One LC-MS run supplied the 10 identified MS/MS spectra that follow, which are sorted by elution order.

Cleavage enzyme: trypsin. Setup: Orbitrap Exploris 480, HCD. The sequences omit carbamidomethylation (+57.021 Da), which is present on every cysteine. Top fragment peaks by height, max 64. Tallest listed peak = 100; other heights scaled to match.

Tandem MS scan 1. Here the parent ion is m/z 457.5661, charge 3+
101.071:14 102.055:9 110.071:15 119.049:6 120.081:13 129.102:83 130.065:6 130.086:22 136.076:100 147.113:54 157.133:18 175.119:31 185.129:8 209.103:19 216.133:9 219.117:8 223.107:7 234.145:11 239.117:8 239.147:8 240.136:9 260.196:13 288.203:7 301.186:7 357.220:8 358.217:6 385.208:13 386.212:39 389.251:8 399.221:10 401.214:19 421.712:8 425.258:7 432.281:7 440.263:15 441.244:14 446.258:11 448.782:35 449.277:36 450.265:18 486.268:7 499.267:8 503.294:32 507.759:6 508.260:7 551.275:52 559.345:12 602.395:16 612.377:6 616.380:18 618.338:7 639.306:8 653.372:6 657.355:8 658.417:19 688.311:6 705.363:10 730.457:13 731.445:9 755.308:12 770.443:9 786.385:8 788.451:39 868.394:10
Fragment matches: 175.119 y_1+ | 288.203 y_2+ | 389.251 y_3+ | 503.294 y_4+ | 616.380 y_5+ | 755.308 b_7+ | 868.394 b_8+ | 486.268 y_4-NH3+ | 219.117 a_2+ | 102.055 imm(E) | 110.071 imm(H)
Possible peptides:
* M[Oxidation]VAHNGEINTLR 0.90

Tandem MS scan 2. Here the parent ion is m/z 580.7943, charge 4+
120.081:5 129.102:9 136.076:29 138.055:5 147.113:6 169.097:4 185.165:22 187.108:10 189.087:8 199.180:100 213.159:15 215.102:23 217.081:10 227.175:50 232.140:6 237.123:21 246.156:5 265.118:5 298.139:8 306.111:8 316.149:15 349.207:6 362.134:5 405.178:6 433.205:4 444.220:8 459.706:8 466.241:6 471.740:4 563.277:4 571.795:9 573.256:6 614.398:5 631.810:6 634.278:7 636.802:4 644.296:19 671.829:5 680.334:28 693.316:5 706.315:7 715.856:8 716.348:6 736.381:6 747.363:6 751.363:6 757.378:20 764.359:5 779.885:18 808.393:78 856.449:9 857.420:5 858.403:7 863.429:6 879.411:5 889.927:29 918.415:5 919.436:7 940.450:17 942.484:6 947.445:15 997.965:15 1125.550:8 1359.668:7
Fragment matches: 147.113 y_1+ | 349.207 y_3+ | 736.381 y_7+ | 1125.550 y_12+ | 563.277 y_12++ | 631.810 y_13++ | 1359.668 y_14+ | 680.334 y_14++ | 715.856 y_15++ | 751.363 y_16++ | 779.885 y_17++ | 808.393 y_18++ | 889.927 y_19++ | 940.450 y_20++ | 997.965 y_21++ | 227.175 b_2+ | 129.102 y_1-H2O+ | 671.829 y_14-NH3++ | 199.180 a_2+ | 169.097 internal AP | 185.165 internal IV-CO | 187.108 internal VD-CO | 189.087 internal DT-CO | 213.159 internal IV | 215.102 internal VD | 217.081 internal DT | 237.123 internal TY-CO | 265.118 internal TY | 298.139 internal VDT-H2O | 316.149 internal VDT | 120.081 imm(F) | 136.076 imm(Y)
Possible peptides:
* IIVDTYGGAAPHGGGAFSGKDTTK 0.99
Probably mixed in: GTM[Oxidation]VLAEPDGR (2+), giving 232.140 y_2+ | 306.111 b_3+ | 405.178 b_4+ | 444.220 y_4+ | 644.296 y_6+ | 757.378 y_7+ | 856.449 y_8+

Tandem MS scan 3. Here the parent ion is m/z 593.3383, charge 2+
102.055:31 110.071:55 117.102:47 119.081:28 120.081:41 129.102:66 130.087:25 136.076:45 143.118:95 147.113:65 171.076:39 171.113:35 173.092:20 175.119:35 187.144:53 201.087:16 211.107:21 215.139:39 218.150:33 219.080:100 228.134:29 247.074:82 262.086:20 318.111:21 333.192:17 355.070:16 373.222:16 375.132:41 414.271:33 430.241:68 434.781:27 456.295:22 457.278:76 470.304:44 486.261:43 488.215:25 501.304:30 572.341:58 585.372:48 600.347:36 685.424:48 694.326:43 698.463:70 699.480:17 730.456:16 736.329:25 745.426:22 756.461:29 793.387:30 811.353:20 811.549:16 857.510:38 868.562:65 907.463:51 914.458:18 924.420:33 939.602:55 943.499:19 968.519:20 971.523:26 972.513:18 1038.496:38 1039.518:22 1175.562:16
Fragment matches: 147.113 y_1+ | 218.150 y_2+ | 457.278 y_5+ | 585.372 y_6+ | 698.463 y_7+ | 811.549 y_8+ | 868.562 y_9+ | 434.781 y_9++ | 939.602 y_10+ | 470.304 y_10++ | 247.074 b_2+ | 318.111 b_3+ | 375.132 b_4+ | 488.215 b_5+ | 968.519 b_10+ | 129.102 y_1-H2O+ | 130.087 y_1-NH3+ | 219.080 a_2+
Possible peptides:
* DMAGLLKPAAAK 0.99
Probably mixed in: GNHTVANVETALASPVAK (3+), giving 414.271 y_4+ | 501.304 y_5+ | 572.341 y_6+ | 685.424 y_7+ | 694.326 b_7+ | 756.461 y_8+ | 857.510 y_9+

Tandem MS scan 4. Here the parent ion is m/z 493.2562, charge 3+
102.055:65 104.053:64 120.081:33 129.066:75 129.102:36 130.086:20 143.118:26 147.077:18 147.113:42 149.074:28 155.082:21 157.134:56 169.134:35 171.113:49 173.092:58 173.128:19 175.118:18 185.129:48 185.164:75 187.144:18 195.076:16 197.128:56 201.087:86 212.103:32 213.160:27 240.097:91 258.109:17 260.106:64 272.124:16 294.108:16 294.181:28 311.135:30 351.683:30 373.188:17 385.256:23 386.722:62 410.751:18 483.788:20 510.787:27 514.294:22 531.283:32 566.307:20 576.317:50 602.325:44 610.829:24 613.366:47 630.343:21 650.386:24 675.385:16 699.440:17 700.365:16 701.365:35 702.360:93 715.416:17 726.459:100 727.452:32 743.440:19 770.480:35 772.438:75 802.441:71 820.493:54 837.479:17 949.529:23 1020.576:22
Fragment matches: 147.113 y_1+ | 294.181 y_2+ | 650.386 y_5+ | 820.493 y_7+ | 410.751 y_7++ | 949.529 y_8+ | 1020.576 y_9+ | 510.787 y_9++ | 610.829 y_11++ | 258.109 b_2+ | 129.102 y_1-H2O+ | 130.086 y_1-NH3+ | 566.307 y_10-H2O++ | 240.097 b_2-H2O+ | 311.135 b_3-H2O+ | 102.055 a_1+ | 272.124 internal AEA | 120.081 imm(F)
Possible peptides:
* EQAEAEGLDKIFK 0.99

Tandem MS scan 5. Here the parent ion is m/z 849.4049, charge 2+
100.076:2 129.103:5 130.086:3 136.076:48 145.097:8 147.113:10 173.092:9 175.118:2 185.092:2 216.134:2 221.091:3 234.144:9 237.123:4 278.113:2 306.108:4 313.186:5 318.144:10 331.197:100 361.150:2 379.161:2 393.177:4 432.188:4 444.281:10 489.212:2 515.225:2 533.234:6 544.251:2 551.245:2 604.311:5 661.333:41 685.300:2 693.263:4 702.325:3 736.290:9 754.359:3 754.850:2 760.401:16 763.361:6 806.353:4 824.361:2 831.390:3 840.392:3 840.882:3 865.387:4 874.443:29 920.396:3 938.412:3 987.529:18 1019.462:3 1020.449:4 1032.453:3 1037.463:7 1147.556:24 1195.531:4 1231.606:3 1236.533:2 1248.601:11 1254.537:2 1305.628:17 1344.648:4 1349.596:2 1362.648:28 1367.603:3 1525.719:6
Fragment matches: 147.113 y_1+ | 234.144 y_2+ | 331.197 y_3+ | 444.281 y_4+ | 604.311 y_5+ | 661.333 y_6+ | 760.401 y_7+ | 874.443 y_8+ | 987.529 y_9+ | 1147.556 y_10+ | 1248.601 y_11+ | 1305.628 y_12+ | 1362.648 y_13+ | 1525.719 y_14+ | 763.361 y_14++ | 173.092 b_2+ | 393.177 b_4+ | 551.245 b_6+ | 824.361 b_8+ | 1037.463 b_10+ | 1367.603 b_13+ | 129.103 y_1-H2O+ | 130.086 y_1-NH3+ | 216.134 y_2-H2O+ | 313.186 y_3-H2O+ | 1344.648 y_13-H2O+ | 754.359 y_14-H2O++ | 754.850 y_14-NH3++ | 318.144 b_3-H2O+ | 432.188 b_5-H2O+ | 533.234 b_6-H2O+ | 693.263 b_7-H2O+ | 806.353 b_8-H2O+ | 920.396 b_9-H2O+ | 1019.462 b_10-H2O+ | 1020.449 b_10-NH3+ | 1349.596 b_13-H2O+ | 145.097 a_2+ | 840.392 parent-H2O++ | 840.882 parent-NH3++ | 185.092 internal PS | 221.091 internal YG | 278.113 internal YGG | 379.161 internal TYGG | 489.212 internal TCLN | 136.076 imm(Y)
Possible peptides:
* ATYGGTCLNVGCIPSK 0.99

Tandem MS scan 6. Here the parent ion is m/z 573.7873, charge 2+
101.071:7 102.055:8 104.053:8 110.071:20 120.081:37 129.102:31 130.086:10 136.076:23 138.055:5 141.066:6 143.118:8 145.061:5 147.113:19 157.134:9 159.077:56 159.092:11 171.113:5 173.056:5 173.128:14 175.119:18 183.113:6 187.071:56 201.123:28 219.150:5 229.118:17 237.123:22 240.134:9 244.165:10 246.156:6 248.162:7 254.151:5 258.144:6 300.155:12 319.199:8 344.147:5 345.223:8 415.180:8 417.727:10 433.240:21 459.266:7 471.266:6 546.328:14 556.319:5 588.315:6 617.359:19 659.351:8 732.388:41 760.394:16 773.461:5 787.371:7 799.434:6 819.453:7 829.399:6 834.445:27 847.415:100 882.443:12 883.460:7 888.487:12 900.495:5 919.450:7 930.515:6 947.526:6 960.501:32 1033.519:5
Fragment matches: 147.113 y_1+ | 248.162 y_2+ | 319.199 y_3+ | 433.240 y_4+ | 546.328 y_5+ | 617.359 y_6+ | 732.388 y_7+ | 847.415 y_8+ | 960.501 y_9+ | 187.071 b_2+ | 300.155 b_3+ | 415.180 b_4+ | 129.102 y_1-H2O+ | 130.086 y_1-NH3+ | 829.399 y_8-H2O+ | 159.077 a_2+ | 201.123 internal LD-CO | 229.118 internal LD | 344.147 internal LDD
Possible peptides:
* DALDDAINATK 0.99

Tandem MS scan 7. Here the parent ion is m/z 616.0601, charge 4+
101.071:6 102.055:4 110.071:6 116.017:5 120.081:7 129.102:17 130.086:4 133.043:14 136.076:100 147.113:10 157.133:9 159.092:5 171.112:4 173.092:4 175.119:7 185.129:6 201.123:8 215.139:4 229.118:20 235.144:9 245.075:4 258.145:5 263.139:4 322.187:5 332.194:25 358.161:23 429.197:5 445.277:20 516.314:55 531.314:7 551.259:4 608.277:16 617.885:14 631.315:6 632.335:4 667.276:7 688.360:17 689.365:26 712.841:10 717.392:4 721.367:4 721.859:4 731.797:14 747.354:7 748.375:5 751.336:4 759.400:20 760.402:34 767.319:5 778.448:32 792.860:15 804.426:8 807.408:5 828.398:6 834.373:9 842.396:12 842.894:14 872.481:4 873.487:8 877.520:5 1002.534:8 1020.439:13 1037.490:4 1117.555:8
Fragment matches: 147.113 y_1+ | 332.194 y_3+ | 445.277 y_4+ | 516.314 y_5+ | 778.448 y_7+ | 877.520 y_8+ | 185.129 b_2+ | 322.187 b_3+ | 551.259 b_5+ | 608.277 b_6+ | 834.373 b_8+ | 1020.439 b_10+ | 631.315 b_12++ | 712.841 b_13++ | 792.860 b_14++ | 842.396 b_15++ | 129.102 y_1-H2O+ | 130.086 y_1-NH3+ | 258.145 y_2-NH3+ | 157.133 a_2+ | 171.112 internal VA | 235.144 internal VY-CO | 263.139 internal VY | 101.071 imm(Q) | 102.055 imm(E) | 110.071 imm(H) | 133.043 imm(C(cam)) | 136.076 imm(Y) | 842.894 b_15++ isotope
Possible peptides:
* AIHDNGPEGEKLYCVYVAIGQK 0.99
Probably mixed in: IDEIAGEVLDR (2+), giving 175.119 y_1+ | 229.118 b_2+ | 358.161 b_3+ | 688.360 y_6+ | 759.400 y_7+ | 872.481 y_8+

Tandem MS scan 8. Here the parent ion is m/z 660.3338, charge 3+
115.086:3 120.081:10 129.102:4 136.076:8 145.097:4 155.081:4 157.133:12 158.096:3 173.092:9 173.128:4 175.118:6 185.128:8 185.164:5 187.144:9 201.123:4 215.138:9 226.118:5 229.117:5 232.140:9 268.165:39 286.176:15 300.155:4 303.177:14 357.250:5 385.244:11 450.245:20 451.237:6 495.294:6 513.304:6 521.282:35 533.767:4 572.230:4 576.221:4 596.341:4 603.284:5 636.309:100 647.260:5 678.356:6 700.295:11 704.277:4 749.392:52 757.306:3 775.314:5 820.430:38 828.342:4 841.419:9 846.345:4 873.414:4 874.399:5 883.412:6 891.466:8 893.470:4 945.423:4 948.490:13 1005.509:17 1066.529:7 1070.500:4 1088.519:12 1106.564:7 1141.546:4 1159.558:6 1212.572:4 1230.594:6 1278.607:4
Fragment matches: 175.118 y_1+ | 232.140 y_2+ | 303.177 y_3+ | 450.245 y_4+ | 521.282 y_5+ | 636.309 y_6+ | 749.392 y_7+ | 820.430 y_8+ | 891.466 y_9+ | 948.490 y_10+ | 1005.509 y_11+ | 1106.564 y_12+ | 1278.607 y_14+ | 173.092 b_2+ | 286.176 b_3+ | 385.244 b_4+ | 513.304 b_6+ | 1088.519 b_13+ | 1159.558 b_14+ | 1230.594 b_15+ | 155.081 b_2-H2O+ | 268.165 b_3-H2O+ | 495.294 b_6-H2O+ | 596.341 b_7-H2O+ | 1070.500 b_13-H2O+ | 1141.546 b_14-H2O+ | 1212.572 b_15-H2O+ | 145.097 a_2+ | 357.250 a_4+ | 157.133 internal AI-CO | 185.128 internal AI | 187.144 internal TI-CO | 201.123 internal ID-CO | 215.138 internal TI | 229.117 internal ID | 300.155 internal AID | 120.081 imm(F)
Possible peptides:
* ATIVGATSGDTGGAAIDAFAGR 0.99

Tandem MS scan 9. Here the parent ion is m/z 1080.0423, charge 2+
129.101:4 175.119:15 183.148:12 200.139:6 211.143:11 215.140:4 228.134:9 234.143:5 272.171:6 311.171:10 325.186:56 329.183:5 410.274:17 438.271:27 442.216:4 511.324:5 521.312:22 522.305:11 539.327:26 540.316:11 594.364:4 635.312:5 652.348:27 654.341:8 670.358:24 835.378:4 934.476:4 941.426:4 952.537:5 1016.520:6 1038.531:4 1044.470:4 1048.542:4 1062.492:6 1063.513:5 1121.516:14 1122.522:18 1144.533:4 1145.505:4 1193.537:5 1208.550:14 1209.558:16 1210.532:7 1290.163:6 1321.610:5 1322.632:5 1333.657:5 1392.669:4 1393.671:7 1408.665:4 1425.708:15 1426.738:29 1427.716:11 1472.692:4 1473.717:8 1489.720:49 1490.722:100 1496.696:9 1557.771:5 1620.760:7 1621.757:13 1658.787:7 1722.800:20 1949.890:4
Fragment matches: 234.143 y_2+ | 1121.516 y_10+ | 1208.550 y_11+ | 1392.669 y_13+ | 1489.720 y_14+ | 1620.760 y_15+ | 211.143 b_2+ | 325.186 b_3+ | 438.271 b_4+ | 670.358 b_6+ | 129.101 y_1-H2O+ | 1472.692 y_14-NH3+ | 521.312 b_5-H2O+ | 652.348 b_6-H2O+ | 183.148 a_2+ | 410.274 a_4+ | 311.171 internal NIT-H2O | 329.183 internal NIT | 1122.522 y_10+ isotope | 1209.558 y_11+ isotope | 1621.757 y_15+ isotope
Possible peptides:
* PINITMPALSPTM[Oxidation]EEGNLSK 0.99

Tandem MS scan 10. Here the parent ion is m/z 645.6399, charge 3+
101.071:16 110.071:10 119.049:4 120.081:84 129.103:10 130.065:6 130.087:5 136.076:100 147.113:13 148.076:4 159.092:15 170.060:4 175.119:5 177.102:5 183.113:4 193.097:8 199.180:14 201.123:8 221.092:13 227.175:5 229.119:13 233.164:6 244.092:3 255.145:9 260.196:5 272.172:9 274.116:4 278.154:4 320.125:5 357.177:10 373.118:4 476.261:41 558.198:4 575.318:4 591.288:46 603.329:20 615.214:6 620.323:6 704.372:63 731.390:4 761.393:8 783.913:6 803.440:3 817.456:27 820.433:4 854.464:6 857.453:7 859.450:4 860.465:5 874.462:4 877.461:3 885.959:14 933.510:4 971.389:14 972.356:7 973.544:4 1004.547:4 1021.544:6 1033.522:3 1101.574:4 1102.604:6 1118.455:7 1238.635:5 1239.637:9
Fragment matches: 175.119 y_1+ | 272.172 y_2+ | 476.261 y_4+ | 591.288 y_5+ | 704.372 y_6+ | 817.456 y_7+ | 1021.544 y_9+ | 229.119 b_2+ | 357.177 b_3+ | 971.389 b_9+ | 1118.455 b_10+ | 255.145 y_2-NH3+ | 201.123 a_2+ | 199.180 internal IL-CO | 227.175 internal IL | 244.092 internal DQ | 320.125 internal DGF | 373.118 internal PDC | 558.198 internal PDCAN | 615.214 internal PDCANG | 101.071 imm(Q) | 120.081 imm(F)
Possible peptides:
* IDQPDCANGFILDGFPR 0.99
Probably mixed in: YGFDLVHEIQNDELLK (3+), giving 147.113 y_1+ | 221.092 b_2+ | 260.196 y_2+ | 731.390 y_6+ | 859.450 y_7+ | 1101.574 y_9+ | 1238.635 y_10+